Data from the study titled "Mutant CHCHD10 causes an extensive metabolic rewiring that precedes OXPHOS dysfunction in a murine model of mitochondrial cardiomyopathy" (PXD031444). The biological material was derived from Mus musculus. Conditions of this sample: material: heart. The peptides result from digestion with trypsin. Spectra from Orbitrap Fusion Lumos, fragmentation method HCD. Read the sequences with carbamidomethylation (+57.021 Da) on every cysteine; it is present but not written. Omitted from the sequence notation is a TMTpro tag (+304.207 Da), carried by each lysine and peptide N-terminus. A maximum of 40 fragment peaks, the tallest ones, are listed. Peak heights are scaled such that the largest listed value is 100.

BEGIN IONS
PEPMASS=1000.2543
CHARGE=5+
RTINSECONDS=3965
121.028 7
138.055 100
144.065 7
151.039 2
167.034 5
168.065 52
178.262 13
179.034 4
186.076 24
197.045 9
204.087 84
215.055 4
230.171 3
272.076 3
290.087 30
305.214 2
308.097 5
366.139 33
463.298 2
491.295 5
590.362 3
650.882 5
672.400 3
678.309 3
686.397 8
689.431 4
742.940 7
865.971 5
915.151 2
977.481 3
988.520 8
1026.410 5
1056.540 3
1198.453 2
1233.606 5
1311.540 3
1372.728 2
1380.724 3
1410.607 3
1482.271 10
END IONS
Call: YKGTAGNALMDGASQLVGEN(+2236.76)R
Conf.: 90%
PTMs: an N-glycan of composition HexNAc4Hex5NeuGc2 on N20; Molecular formula: C189[13C]14H332N36[15N]4O101S; Monoisotopic mass: 4996.2144 Da; Precursor error: +4.1 ppm; Share of listed intensity explained: 79%; Protein: Fibrinogen beta chain (Fgb, Q8K0E8); Protein positions: 365-385; Species: Mus musculus; Neutral mass: 4996.235 Da; Stretches of unproven order: Y1-N7, M10-D11, G12-R21
Fragment matches:
138.055  HexNAc fragment
144.065  HexNAc fragment
168.065  HexNAc-2H2O
186.076  HexNAc-H2O
204.087  HexNAc
290.087  NeuGc-H2O
305.214  tag ion
308.097  NeuGc
366.139  HexHexNAc
650.882  b7^2+
686.397  b8^2+
742.940  b9^2+
865.971  b11^2+
988.520  Y1^3+
1380.724  Y0^2+
1482.271  Y1^2+